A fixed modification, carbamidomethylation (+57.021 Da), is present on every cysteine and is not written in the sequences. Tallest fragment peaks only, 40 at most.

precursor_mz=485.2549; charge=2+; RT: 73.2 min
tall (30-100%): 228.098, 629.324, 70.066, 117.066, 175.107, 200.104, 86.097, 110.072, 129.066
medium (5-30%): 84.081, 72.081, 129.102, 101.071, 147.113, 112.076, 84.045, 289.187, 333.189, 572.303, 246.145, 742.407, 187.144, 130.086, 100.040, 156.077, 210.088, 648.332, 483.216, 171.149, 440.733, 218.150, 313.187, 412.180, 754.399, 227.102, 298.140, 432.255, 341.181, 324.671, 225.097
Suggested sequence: [Formyl]-AQLGGPEAAK
Match probability: 85%
Mods: formylation on the N-terminus
Formula: C41H68N12O15
Calculated mass: 968.4927 Da
Explained intensity: 62%
Bonds covered: 7 of 9
Source protein: Heat shock protein beta-1 (HSPB1, P04792)
Position in protein: 189-198
Precursor neutral mass: 968.495 Da
Peak labels:
70.07	imm(P)
84.05	imm(E-H2O)
84.08	imm(K-NH3)
86.10	imm(L/I)
100.04	b1
101.07	imm(Q)
129.10	y1-H2O
130.09	y1-NH3
147.11	y1
200.10	a2
210.09	b2-H2O
218.15	y2
227.10	PE internal
228.10	b2
289.19	y3
298.14	PEA internal
313.19	a3
341.18	b3
572.30	y6
629.32	y7
742.41	y8

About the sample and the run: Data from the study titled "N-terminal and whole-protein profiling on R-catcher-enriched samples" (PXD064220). Sample source (organism): Homo sapiens. The sample: material: cell line lysate, R-catcher-enriched proteins; treatment: R-catcher pull-down (N-terminal arginylation binder); extract: whole-protein tryptic digest, high-pH RPLC fractionated; fraction: high-pH fraction 09. Digestion was done with trypsin. MS instrument: Q Exactive | fragmentation: HCD.